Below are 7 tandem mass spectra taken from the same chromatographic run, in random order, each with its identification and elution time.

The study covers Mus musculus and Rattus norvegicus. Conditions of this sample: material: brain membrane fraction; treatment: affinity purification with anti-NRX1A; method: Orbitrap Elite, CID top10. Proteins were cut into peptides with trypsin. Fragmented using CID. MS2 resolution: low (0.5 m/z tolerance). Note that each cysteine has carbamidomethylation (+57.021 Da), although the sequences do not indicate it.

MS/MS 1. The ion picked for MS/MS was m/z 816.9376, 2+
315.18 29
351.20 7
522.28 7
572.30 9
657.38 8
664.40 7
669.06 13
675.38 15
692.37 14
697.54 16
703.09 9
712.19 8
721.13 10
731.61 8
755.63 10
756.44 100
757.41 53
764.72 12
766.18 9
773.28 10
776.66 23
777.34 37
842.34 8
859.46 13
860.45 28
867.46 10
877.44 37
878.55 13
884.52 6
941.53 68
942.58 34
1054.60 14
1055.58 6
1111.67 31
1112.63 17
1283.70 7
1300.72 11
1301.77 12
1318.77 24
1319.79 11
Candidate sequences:
1. [Gln->pyro-Glu]-QKGPQGLGQPSGSLPAK (confidence 0.99)
Identified fragments:
y3: 315.18
y6: 572.30
y8: 756.44
y9: 884.52
y10: 941.53
y11: 1054.60
y12: 1111.67
y14^2: 669.06
y15^2: 697.54
b5: 522.28
b7: 692.37
b9: 877.44
b14: 1318.77
y9-NH3: 867.46
b7-NH3: 675.38
b9-H2O: 859.46
b9-NH3: 860.45
b14-H2O: 1300.72
a7: 664.40
y8 isotope: 757.41
b9 isotope: 878.55
y10 isotope: 942.58
y11 isotope: 1055.58
y12 isotope: 1112.63
b14 isotope: 1319.79
Recorded at 37.9 min

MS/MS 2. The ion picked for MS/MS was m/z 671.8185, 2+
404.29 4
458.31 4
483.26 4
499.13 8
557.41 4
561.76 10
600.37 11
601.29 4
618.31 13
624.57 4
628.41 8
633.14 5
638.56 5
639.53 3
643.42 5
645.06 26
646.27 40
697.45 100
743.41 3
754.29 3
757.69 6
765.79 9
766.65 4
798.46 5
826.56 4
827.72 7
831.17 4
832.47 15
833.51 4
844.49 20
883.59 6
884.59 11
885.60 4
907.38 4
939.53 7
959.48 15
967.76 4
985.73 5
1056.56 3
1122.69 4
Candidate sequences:
1. GYYDFPPVEAGK (confidence 0.99)
Identified fragments:
y4: 404.29
y6: 600.37
y7: 697.45
y8: 844.49
y9: 959.48
y10: 1122.69
y10^2: 561.76
y11^2: 643.42
b4: 499.13
b5: 646.27
b6: 743.41
b8: 939.53
y8-H2O: 826.56
b5-H2O: 628.41
a5: 618.31
y6 isotope: 601.29
Recorded at 51.7 min

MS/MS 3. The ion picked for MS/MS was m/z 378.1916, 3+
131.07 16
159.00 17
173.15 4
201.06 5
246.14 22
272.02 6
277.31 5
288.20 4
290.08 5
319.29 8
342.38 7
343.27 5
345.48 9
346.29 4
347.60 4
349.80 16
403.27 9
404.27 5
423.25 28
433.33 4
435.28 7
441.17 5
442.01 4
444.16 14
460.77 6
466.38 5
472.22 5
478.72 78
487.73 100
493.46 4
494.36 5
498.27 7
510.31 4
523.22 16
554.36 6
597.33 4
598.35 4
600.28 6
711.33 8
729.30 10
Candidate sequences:
1. SAEFSIHDVK (confidence 0.99)
Identified fragments:
y2: 246.14
y4: 498.27
y6^2: 349.80
y7^2: 423.25
y8^2: 487.73
y9^2: 523.22
b2: 159.00
b3: 288.20
b8^2: 444.16
y8-H2O^2: 478.72
a2: 131.07
Recorded at 36.7 min

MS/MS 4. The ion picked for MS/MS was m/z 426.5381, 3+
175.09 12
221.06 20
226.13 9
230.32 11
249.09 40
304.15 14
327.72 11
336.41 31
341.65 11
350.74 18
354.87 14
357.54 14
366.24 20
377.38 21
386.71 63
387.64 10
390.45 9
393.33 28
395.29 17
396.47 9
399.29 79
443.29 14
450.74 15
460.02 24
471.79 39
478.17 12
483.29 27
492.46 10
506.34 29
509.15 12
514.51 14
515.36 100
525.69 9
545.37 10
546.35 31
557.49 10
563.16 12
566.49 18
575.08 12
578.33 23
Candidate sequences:
1. [Gln->pyro-Glu]-QHSGIGHAM[Oxidation]VNK (confidence 0.99)
Identified fragments:
y5: 578.33
y8^2: 443.29
y9^2: 471.79
y10^2: 515.36
b2: 249.09
b3: 336.41
b4: 393.33
b5: 506.34
b7^2: 350.74
b9^2: 460.02
b11^2: 566.49
Recorded at 18.2 min

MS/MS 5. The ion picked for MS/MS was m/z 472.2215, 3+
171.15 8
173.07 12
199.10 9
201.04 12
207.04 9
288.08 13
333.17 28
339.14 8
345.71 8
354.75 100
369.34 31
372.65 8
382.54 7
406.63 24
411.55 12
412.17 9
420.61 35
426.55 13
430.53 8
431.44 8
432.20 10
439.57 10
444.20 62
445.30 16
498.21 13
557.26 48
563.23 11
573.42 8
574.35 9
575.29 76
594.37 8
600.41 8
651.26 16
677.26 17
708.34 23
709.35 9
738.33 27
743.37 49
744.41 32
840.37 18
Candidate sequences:
1. SKSEMNYIEGEK (confidence 0.99)
Identified fragments:
y3: 333.17
y5: 575.29
y6: 738.33
y7^2: 426.55
y10^2: 600.41
b4: 432.20
b5: 563.23
b6: 677.26
b6^2: 339.14
b7: 840.37
b7^2: 420.61
y4-H2O: 444.20
b2-NH3: 199.10
b7-NH3^2 or b7-H2O^2: 412.17
y4-H2O isotope: 445.30
Recorded at 31.0 min

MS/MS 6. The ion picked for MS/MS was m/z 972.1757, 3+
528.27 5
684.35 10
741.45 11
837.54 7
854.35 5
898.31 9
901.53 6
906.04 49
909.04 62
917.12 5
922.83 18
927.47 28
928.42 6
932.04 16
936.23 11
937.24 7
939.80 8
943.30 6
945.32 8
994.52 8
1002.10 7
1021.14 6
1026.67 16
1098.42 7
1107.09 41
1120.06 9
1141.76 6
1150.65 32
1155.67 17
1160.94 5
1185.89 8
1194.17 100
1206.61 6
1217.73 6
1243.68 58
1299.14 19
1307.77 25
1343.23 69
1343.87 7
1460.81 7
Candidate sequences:
1. TQAQVSSPIVTENKYIEVGEGPAALQGK (confidence 0.99)
Identified fragments:
y7: 684.35
y8: 741.45
y10: 927.47
y11: 1026.67
y12: 1155.67
y16^2: 837.54
y19^2: 1002.10
y21^2: 1107.09
y22^2: 1150.65
y23^2: 1194.17
y24^2: 1243.68
y25^2: 1307.77
y26^2: 1343.23
b5: 528.27
b17^2: 945.32
y22-H2O^2: 1141.76
b17-H2O^2: 936.23
y25-H2O^2 or y25-NH3^2: 1299.14
y10 isotope: 928.42
Recorded at 57.6 min

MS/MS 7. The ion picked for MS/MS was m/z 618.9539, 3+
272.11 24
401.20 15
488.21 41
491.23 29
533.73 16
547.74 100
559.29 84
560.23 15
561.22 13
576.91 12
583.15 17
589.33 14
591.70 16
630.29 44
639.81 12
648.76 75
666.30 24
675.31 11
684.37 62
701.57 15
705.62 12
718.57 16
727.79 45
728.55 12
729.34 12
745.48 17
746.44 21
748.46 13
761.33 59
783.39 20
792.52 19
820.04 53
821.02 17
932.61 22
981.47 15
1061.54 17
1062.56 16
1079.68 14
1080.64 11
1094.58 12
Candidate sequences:
1. TGRPFMCMIMAASEPR (confidence 0.99)
Identified fragments:
y2: 272.11
y3: 401.20
y4: 488.21
y6: 630.29
y7: 761.33
y10^2: 583.15
b8: 981.47
b8^2: 491.23
b9: 1094.58
b9^2: 547.74
b12^2: 684.37
b13^2: 727.79
b14^2: 792.52
b12-H2O^2: 675.31
b14-H2O^2: 783.39
y5 or b5: 559.29
b11-H2O^2 or y11-H2O^2: 639.81
y11^2 or b11^2: 648.76
Recorded at 63.7 min